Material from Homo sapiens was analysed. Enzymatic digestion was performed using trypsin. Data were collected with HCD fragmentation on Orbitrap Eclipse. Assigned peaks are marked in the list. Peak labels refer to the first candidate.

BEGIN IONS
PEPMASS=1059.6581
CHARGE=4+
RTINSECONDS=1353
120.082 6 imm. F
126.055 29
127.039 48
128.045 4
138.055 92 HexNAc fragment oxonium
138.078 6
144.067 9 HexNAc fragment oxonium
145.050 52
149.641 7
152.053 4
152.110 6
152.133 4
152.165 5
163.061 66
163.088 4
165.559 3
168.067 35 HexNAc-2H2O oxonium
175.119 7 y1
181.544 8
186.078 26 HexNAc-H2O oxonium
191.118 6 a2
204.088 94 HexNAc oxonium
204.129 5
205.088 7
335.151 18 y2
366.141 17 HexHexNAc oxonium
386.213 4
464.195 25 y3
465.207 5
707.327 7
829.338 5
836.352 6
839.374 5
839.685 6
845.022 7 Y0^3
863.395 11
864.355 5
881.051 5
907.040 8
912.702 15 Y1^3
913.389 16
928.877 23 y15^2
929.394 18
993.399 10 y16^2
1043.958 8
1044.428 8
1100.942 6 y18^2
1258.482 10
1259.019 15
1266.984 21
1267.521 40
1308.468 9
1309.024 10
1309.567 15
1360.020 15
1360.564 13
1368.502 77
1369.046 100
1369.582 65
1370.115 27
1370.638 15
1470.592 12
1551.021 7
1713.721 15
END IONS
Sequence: FAN[Glycan:HexNAc2Hex8]NTEGQC[Carbamidomethyl]GTC[Carbamidomethyl]TNDRKDEC[Carbamidomethyl]R
Probability correct: 90%
Mass error: +1.0 ppm; Explained intensity: 32%; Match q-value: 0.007; Neutral mass: 4234.603 Da; Order not shown by the fragments: F1-N3, N4-T5, G7-D18